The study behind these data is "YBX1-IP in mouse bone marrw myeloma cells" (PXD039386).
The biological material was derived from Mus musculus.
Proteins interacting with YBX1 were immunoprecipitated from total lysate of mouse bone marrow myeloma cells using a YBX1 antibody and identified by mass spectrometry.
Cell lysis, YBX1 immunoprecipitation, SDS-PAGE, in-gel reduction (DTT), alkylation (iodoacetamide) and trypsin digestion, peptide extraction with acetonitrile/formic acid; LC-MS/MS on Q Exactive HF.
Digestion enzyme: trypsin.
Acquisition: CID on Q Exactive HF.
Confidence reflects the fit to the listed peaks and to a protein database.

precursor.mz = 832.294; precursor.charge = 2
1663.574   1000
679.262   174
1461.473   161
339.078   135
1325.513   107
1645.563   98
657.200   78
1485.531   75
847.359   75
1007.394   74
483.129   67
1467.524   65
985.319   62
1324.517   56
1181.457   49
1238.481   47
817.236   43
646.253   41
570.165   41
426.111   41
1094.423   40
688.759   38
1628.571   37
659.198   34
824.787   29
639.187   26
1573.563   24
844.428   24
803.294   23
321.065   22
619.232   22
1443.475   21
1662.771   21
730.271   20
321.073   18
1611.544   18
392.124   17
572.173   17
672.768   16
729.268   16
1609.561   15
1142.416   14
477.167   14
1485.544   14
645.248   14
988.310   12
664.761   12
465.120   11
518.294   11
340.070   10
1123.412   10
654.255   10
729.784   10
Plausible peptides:
- TTC[Carbamidomethyl]C[Carbamidomethyl]RPAC[Carbamidomethyl]SSGSC[Carbamidomethyl]C[Carbamidomethyl] (99%)
Theoretical neutral mass: 1662.5677 Da; Share of listed intensity explained: 78%; Measured neutral mass: 1662.573 Da
Fragment assignments: 1663.574 = p, 679.262 = b5, 1461.473 = y12, 339.078 = y2, 1325.513 = b12, 657.200 = y6, 1485.531 = b13, 847.359 = b7, 1007.394 = b8, 483.129 = y4, 1467.524 = b13-H2O, 985.319 = y9, 1181.457 = b10, 1238.481 = b11, 817.236 = y7, 570.165 = y5, 426.111 = y3, 1094.423 = b9, 639.187 = y6-H2O, 1443.475 = y12-H2O, 392.124 = C[Carbamidomethyl]SSG internal, 465.120 = y4-H2O, 1123.412 = y10-H2O, 654.255 = b12-H2O 2+